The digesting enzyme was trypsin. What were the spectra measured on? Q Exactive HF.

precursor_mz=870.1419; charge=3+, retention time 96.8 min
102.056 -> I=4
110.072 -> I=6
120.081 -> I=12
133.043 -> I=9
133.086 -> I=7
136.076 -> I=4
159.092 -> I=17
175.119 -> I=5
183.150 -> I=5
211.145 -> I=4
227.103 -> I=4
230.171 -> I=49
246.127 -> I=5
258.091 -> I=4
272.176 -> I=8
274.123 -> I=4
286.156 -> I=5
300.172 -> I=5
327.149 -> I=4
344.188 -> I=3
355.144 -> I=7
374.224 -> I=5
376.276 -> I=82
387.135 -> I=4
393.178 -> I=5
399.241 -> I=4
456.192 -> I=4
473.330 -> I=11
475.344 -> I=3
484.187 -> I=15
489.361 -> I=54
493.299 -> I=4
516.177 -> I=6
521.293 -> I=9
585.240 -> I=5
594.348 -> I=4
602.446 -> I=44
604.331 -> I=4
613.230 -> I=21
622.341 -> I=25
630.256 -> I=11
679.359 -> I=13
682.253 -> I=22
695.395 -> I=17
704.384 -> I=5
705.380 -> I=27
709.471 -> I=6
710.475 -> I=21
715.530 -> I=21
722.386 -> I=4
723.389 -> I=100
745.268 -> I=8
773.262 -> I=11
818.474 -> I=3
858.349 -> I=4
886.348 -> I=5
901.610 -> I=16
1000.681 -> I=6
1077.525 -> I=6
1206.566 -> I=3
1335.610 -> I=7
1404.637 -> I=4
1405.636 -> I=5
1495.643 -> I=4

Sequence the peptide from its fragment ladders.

Precursor m/z 870.1419, charge 3+, neutral mass 2607.404 Da.

y ions: C-terminus first, starting mass water plus a proton (19.018):
y1 376.276: +357.258 = K(+229.16)
y2 489.361: +113.085 = L/I
y3 602.446: +113.085 = L/I
y4 715.530: +113.084 = L/I
y5 901.610: +186.080 = W
y6 1000.681: +99.071 = V
From the last y ion up to MH+: 1607.73 = a stretch of undetermined residues

Stepping through the b ions from the N-terminus, beginning from a proton (1.007):
b2 374.224: +373.217 = perhaps G + S, after taking off the terminal +229.16 (order unknown)
b3 521.293: +147.069 = F
b4 622.341: +101.048 = T
b5 723.389: +101.048 = T
b(n) 1077.525: +354.136 = a stretch of undetermined residues
b(n) 1206.566: +129.041 = E
b(n) 1335.610: +129.044 = E
b(n) 1495.643: +160.033 = C(+57.02)

b 1495.643 plus y 1000.681 differs from the neutral mass plus two protons by 113.09 = L/I

Putting the steps together: <373.217>FTT<354.136>EEC[+57.0215]LVWLLLK[+229.1629]. This is not a full sequence. I and L are not distinguished.

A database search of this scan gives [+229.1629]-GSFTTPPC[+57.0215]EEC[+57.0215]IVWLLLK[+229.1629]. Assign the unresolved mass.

- [+229.1629]-GS: calculated 373.216, observed 373.217
- PPC[+57.0215]: calculated 354.136, observed 354.136
The whole peptide comes to 2607.385 Da, against 2607.404 measured.

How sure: 0.99
Ion assignments: b5 (723.389), y1 (376.276), y2 (489.361), intact tag (230.171), y3 (602.446), b5-18 (705.380), b4 (622.341), y4 (715.530), int PPC[+57.0215]EE (613.230), a5 (695.395), imm(W) (159.092), y5 (901.610), int PPC[+57.0215]E (484.187), imm(F) (120.081), int PPC[+57.0215]EEC[+57.0215] (773.262), b3 (521.293), imm(C(cam)) (133.043), int WL-28 (272.176), b10 (1335.610), int PPC[+57.0215] (355.144), b8 (1077.525), y6 (1000.681), int PC[+57.0215]EE (516.177), b2 (374.224), int WL (300.172), int C[+57.0215]I-28 (246.127), int VW (286.156), int IVW (399.241), a4 (594.348), b11 (1495.643), int PC[+57.0215] (258.091), imm(E) (102.056), int C[+57.0215]I (274.123), a3 (493.299), int PC[+57.0215]E (387.135), int TPPC[+57.0215] (456.192), b4-18 (604.331), b9 (1206.566)